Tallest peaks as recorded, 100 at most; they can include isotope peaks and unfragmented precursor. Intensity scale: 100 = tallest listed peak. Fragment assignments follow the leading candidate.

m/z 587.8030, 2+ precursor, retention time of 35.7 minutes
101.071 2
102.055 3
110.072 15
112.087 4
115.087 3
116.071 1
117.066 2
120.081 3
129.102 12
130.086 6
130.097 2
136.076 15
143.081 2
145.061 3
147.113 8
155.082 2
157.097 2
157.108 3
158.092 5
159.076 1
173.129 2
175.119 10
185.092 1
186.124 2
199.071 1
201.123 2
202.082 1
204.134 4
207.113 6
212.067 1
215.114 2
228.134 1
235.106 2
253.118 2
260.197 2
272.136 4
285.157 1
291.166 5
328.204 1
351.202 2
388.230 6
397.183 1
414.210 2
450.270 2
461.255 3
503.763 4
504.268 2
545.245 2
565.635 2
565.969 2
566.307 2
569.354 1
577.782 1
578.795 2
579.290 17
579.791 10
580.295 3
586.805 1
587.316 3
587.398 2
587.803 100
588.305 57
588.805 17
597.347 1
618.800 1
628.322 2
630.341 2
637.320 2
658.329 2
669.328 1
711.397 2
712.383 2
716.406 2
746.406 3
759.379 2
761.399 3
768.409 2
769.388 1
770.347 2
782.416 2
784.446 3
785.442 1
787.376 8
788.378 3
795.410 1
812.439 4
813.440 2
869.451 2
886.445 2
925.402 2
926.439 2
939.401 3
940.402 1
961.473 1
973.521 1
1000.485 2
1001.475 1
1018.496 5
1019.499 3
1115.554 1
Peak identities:
587.80: precursor^2
588.31: precursor^2 iso1
588.81: precursor^2 iso2
579.29: precursor-NH3^2
579.79: precursor-NH3^2 iso1
175.12: y1
787.38: b7
388.23: y4
1018.50: y10
158.09: y1-NH3
112.09: imm R-NH3
272.14: y3-NH3
580.30: precursor-NH3^2 iso2
788.38: b7 iso1
1019.50: y10 iso1
761.40: y7
102.06: imm E
157.11: y1-H2O
414.21: b4
759.38: a7
770.35: b7-NH3
1000.49: b10
630.34: a6
545.25: b5
886.45: b8
658.33: b6
926.44: b9-NH3
578.80: precursor-H2O^2
215.11: y2-NH3
1001.48: y10-NH3
961.47: y9
397.18: b4-NH3
Proposed sequence: RGAEMLEVGGR
Posterior probability: 99%
Not ruled out: none in contention
Modified residues: none
Elemental formula: C47H83N17O16S
Calculated monoisotopic mass: 1173.5924 Da
Mass error: -0.8 ppm
Share of listed intensity explained: 61%
Bond coverage: 8 of 10
From protein: tRNA (cytosine(34)-C(5))-methyltransferase (Nsun2, Q9W4M9)
Residues: 307-317
Protein's organism: Drosophila melanogaster
Neutral mass: 1173.591 Da
Order not shown by the fragments: A3-E4

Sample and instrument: Material from Drosophila melanogaster was analysed. The protein sample was treated with trypsin for digestion. Which instrument and fragmentation? Q Exactive and HCD.